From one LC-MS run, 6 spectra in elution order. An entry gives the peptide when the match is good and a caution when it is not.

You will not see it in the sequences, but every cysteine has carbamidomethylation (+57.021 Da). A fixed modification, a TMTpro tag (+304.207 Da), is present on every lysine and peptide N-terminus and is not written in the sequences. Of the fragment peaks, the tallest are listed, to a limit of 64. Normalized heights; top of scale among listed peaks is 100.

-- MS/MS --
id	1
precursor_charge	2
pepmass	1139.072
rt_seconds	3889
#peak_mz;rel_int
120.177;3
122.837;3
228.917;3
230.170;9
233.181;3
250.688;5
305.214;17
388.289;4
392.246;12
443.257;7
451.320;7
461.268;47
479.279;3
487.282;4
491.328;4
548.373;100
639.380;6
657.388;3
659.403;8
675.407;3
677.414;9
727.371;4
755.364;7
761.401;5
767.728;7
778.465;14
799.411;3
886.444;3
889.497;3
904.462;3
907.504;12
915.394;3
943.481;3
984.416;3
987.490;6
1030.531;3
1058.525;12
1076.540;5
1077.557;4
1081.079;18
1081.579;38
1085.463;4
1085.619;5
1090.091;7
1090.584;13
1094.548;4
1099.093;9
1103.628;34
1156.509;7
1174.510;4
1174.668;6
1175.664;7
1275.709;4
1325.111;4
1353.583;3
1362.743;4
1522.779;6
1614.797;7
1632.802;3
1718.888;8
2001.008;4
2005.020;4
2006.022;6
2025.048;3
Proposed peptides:
* SS(ph)PVCSTAPVETEPK, probability 99%
Chemical formula: C82[13C]14H160N19[15N]4O35PS
Monoisotopic mass: 2276.1257 Da
Fragment ions:
305.214 → intact tag
392.246 → b1
451.320 → y1
461.268 → b2-H3PO4
548.373 → y2
657.388 → b4-H3PO4
659.403 → y3-H2O
677.414 → y3
727.371 → a4
755.364 → b4
778.465 → y4
889.497 → y5-H2O
907.504 → y5
915.394 → b5
984.416 → b6-H2O
1076.540 → b8-H3PO4
1085.463 → b7-H2O
1085.619 → y7-H2O
1090.091 → parent-H3PO4++
1090.584 → parent-H3PO4++ isotope
1103.628 → y7
1156.509 → b8-H2O
1174.510 → b8
1174.668 → y8
1175.664 → y8 isotope
1275.709 → y9
1362.743 → y10
1522.779 → y11
1718.888 → y13

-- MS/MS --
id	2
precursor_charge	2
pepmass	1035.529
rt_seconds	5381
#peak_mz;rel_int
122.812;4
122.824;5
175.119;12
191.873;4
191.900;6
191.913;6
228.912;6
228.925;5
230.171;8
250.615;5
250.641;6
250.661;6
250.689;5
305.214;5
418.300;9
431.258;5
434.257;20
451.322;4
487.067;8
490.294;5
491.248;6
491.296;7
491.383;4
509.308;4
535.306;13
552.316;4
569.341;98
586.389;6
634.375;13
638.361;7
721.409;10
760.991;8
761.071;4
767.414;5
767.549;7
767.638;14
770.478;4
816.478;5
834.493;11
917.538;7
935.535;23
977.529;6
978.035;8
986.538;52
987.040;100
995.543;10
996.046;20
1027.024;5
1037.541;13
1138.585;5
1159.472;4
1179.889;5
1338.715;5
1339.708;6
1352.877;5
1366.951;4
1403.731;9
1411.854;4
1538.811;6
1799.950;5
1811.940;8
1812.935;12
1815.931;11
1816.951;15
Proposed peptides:
* ETVSLTPSGSAS(ph)PPSLR, probability 95%
Chemical formula: C79[13C]7H146N21[15N]2O33P
Monoisotopic mass: 2069.0367 Da
Fragment ions:
175.119 → y1
305.214 → intact tag
434.257 → b1
535.306 → b2
552.316 → y5-NH3
569.341 → y5
634.375 → b3
638.361 → y6-H3PO4
721.409 → b4
816.478 → b5-H2O
834.493 → b5
935.535 → b6
986.538 → parent-H3PO4++
987.040 → parent-H3PO4++ isotope
1037.541 → y11-H3PO4
1138.585 → y12-H3PO4
1338.715 → y14-H3PO4
1339.708 → y14-H3PO4 isotope
1403.731 → b12-H3PO4
1538.811 → y16-H3PO4

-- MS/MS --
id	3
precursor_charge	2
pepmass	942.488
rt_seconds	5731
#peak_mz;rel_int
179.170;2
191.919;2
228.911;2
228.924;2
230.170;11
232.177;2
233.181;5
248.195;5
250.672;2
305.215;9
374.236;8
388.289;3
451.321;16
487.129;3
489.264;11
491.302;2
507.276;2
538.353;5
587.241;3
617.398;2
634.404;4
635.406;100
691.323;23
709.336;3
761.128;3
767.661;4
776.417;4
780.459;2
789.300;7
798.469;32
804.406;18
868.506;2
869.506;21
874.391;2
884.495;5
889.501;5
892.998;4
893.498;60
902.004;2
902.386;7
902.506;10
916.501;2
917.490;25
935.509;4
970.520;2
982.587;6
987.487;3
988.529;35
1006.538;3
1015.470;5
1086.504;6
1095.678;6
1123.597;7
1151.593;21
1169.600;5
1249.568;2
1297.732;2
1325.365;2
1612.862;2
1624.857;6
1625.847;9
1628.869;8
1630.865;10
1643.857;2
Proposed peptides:
* S(ph)DSDLIAYPSK, probability 98%
Chemical formula: C68[13C]14H133N14[15N]4O29P
Monoisotopic mass: 1882.9575 Da
Fragment ions:
305.215 → intact tag
451.321 → y1
489.264 → b2-H3PO4
538.353 → y2
587.241 → b2
617.398 → y3-H2O
635.406 → y3
691.323 → b4-H3PO4
780.459 → y4-H2O
789.300 → b4
798.469 → y4
804.406 → b5-H3PO4
869.506 → y5
874.391 → a5
893.498 → parent-H3PO4++
902.386 → b5
917.490 → b6-H3PO4
982.587 → y6
988.529 → b7-H3PO4
1015.470 → b6
1086.504 → b7
1095.678 → y7
1151.593 → b8-H3PO4
1249.568 → b8
1297.732 → y9

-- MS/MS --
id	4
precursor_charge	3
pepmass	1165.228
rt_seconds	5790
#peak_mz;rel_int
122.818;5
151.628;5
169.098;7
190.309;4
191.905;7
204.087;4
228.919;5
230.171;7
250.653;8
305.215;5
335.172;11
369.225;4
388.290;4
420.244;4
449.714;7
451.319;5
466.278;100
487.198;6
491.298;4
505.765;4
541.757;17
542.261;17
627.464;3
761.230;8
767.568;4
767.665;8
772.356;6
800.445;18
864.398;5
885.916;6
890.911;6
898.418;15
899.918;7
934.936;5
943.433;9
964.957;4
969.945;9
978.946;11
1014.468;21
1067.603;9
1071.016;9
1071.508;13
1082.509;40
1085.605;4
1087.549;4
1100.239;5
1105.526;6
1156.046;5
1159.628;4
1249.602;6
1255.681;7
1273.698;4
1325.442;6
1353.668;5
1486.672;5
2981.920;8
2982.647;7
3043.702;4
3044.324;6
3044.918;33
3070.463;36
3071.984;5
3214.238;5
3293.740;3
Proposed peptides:
* DRDFEDPYSGGPSASAALSTPAVPGPT(ph)PPPR, probability 90%
Chemical formula: C144[13C]7H231N38[15N]2O53P
Monoisotopic mass: 3492.6523 Da
Fragment ions:
169.098 → internal-PA
305.215 → intact tag
369.225 → y3
420.244 → b1
449.714 → y8++
466.278 → y4
541.757 → b6++
542.261 → b6++ isotope
772.356 → b11++
800.445 → y8-H3PO4
864.398 → b13++
890.911 → b14-H2O++
898.418 → y8
899.918 → b14++
943.433 → b15++
969.945 → b16-H2O++
978.946 → b16++
1014.468 → b17++
1067.603 → y11-H3PO4
1071.016 → b18++
1082.509 → b6
1105.526 → b19-H2O++
1156.046 → b20-H2O++
1249.602 → y12-NH3
1255.681 → y13-H3PO4
1353.668 → y13
1486.672 → b10

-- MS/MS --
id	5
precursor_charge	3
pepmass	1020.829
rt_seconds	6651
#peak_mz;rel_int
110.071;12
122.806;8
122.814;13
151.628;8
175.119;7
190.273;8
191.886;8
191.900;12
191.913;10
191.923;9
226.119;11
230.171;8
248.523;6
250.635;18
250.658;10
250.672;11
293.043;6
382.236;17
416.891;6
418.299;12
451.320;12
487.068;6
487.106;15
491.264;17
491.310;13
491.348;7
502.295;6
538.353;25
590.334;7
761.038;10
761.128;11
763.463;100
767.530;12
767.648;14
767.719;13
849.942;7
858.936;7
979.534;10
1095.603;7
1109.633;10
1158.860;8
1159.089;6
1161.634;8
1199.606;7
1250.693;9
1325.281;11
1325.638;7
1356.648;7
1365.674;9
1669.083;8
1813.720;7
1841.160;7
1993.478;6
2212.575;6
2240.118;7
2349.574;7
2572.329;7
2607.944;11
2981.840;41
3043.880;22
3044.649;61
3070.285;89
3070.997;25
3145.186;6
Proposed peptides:
* LSAASSASSLASAGS(ph)AEGAS(ph)GIPQSK, probability 20%
* LSAASSASSLAS(ph)AGSAEGAS(ph)GIPQSK, probability 20%
* LSAASSASSLAS(ph)AGS(ph)AEGASGIPQSK, probability 20%
Fragment ions, taking the likeliest candidate:
382.236 → y4++
418.299 → b1
451.320 → y1
538.353 → y2
763.463 → y4
979.534 → b8
1161.634 → b10-H2O
1250.693 → b11

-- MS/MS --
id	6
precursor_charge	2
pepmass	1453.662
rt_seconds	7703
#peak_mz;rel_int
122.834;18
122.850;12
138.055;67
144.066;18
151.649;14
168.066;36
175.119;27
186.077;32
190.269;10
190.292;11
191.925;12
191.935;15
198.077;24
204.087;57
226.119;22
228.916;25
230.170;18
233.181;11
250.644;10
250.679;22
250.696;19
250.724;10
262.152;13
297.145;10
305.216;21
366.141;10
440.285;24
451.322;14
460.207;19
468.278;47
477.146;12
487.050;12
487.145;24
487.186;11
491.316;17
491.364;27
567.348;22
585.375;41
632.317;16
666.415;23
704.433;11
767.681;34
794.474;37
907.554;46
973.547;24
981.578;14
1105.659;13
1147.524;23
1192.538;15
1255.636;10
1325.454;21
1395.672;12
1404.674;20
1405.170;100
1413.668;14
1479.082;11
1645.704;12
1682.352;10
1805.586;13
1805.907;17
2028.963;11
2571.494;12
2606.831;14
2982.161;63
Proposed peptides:
* YFSGGESDTGSSAESS(ph)PFGSPLLSR, probability 35%
* YFSGGESDT(ph)GSSAESSPFGSPLLSR, probability 20%
* YFSGGESDTGS(ph)SAESSPFGSPLLSR, probability 10%
* YFSGGESDTGSSAES(ph)SPFGSPLLSR, probability 10%
Fragment ions, taking the likeliest candidate:
175.119 → y1
262.152 → y2
305.216 → intact tag
440.285 → a1
468.278 → b1
585.375 → y5
973.547 → y9
1147.524 → b8
1404.674 → parent-H3PO4++

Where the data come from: The sample was sourced from Mus musculus. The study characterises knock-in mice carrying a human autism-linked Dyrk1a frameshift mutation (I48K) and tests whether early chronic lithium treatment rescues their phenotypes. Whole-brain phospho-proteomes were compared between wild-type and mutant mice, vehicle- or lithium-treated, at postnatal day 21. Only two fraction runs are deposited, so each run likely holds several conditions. Conditions of this sample: material: whole brain; time: postnatal day 21; extract: phosphopeptide immunoaffinity enrichment. Protein digestion was performed with trypsin. Instrument: Orbitrap Fusion, HCD.